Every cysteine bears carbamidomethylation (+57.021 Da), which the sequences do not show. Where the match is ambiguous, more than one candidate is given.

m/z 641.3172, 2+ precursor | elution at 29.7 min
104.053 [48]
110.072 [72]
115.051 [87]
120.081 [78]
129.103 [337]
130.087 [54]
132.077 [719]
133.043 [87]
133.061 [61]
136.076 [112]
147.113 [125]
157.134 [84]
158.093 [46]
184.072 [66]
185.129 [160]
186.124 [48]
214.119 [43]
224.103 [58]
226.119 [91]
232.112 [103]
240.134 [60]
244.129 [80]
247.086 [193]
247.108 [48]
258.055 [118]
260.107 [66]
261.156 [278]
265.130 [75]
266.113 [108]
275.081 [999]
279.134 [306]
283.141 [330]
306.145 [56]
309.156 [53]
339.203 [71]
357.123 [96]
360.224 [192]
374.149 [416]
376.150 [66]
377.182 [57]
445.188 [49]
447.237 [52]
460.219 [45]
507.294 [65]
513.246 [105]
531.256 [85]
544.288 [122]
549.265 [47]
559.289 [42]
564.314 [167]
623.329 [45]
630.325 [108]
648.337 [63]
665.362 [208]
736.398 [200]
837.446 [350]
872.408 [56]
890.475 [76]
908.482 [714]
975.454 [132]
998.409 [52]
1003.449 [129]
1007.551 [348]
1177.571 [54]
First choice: NCVATATGFVNK
Conf.: 99%
Lower-ranked matches: nothing close
Modifications: only the fixed ones
Molecular formula: C54H88N16O18S
Calculated mass: 1280.6183 Da
Precursor error: +1.2 ppm
Share of listed intensity explained: 60%
Bond coverage: 10 of 11
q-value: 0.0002
Residues whose order the peaks leave open: N1-C2
Ions assigned:
104.053 [48] <?>
110.072 [72] <?>
115.051 [87] <?>
120.081 [78] <F immonium>
129.103 [337] <y1-H2O>
130.087 [54] <y1-NH3>
132.077 [719] <?>
133.043 [87] <C(cam) immonium>
133.061 [61] <?>
136.076 [112] <?>
147.113 [125] <y1>
157.134 [84] <?>
158.093 [46] <?>
184.072 [66] <?>
185.129 [160] <?>
186.124 [48] <internal-VN-CO>
214.119 [43] <internal-VN>
224.103 [58] <?>
226.119 [91] <?>
232.112 [103] <internal-CV-CO>
240.134 [60] <?>
244.129 [80] <y2-NH3>
247.086 [193] <a2>
247.108 [48] <?>
258.055 [118] <b2-NH3>
260.107 [66] <internal-CV>
261.156 [278] <y2>
265.130 [75] <?>
266.113 [108] <?>
275.081 [999] <b2>
279.134 [306] <?>
283.141 [330] <?>
306.145 [56] <internal-TGF>
309.156 [53] <?>
339.203 [71] <?>
357.123 [96] <b3-NH3>
360.224 [192] <y3>
374.149 [416] <b3>
376.150 [66] <?>
377.182 [57] <internal-ATGF>
445.188 [49] <b4>
447.237 [52] <?>
460.219 [45] <?>
507.294 [65] <y4>
513.246 [105] <?>
531.256 [85] <?>
544.288 [122] <?>
549.265 [47] <?>
559.289 [42] <?>
564.314 [167] <y5>
623.329 [45] <?>
630.325 [108] <?>
648.337 [63] <y6-NH3>
665.362 [208] <y6>
736.398 [200] <y7>
837.446 [350] <y8>
872.408 [56] <?>
890.475 [76] <y9-H2O>
908.482 [714] <y9>
975.454 [132] <?>
998.409 [52] <?>
1003.449 [129] <?>
1007.551 [348] <y10>
1177.571 [54] <?>

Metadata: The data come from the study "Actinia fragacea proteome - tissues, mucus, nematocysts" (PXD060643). This one is from Actinia fragacea. Recorded for this sample: extract: SDT buffer protein extract, trypsin digest. The protein sample was treated with trypsin for digestion. MS2 spectra: HCD, acquired on Q Exactive HF.